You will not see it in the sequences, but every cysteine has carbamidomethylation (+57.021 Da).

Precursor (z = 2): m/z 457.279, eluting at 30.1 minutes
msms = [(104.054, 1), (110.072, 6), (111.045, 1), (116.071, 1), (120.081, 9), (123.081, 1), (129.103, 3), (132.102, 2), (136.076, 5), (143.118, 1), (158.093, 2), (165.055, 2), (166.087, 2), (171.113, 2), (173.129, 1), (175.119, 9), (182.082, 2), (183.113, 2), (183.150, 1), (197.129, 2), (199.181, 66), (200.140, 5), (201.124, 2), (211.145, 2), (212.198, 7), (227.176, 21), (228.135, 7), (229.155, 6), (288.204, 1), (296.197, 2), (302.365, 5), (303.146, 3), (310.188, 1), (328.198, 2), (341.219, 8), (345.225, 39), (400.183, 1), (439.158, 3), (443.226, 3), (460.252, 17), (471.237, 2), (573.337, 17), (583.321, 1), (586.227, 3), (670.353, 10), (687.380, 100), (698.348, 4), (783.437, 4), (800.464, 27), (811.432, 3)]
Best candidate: ILNIDGLR
Reliability: secure
Monoisotopic mass: 912.5393 Da
Share of listed intensity explained: 80%
Cleavages seen: 7 of 7
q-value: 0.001
Neutral mass: 912.543 Da
Stretches of unproven order: none
Peak identities: 687.380 [y6]; 199.181 [a2]; 345.225 [y3]; 800.464 [y7]; 227.176 [b2]; 573.337 [y5]; 460.252 [y4]; 670.353 [y6-NH3]; 175.119 [y1]; 341.219 [b3]; 228.135 [internal-LN]; 200.140 [internal-LN-CO]; 783.437 [y7-NH3]; 443.226 [y4-NH3]; 328.198 [y3-NH3]; 171.113 [internal-GL]; 158.093 [y1-NH3]; 143.118 [internal-GL-CO]; 400.183 [internal-NIDG]; 288.204 [y2]

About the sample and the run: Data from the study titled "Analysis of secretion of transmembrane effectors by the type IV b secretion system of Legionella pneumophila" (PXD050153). The sample is from Legionella pneumophila. The protease here was trypsin. Recorded with HCD fragmentation (instrument: Q Exactive).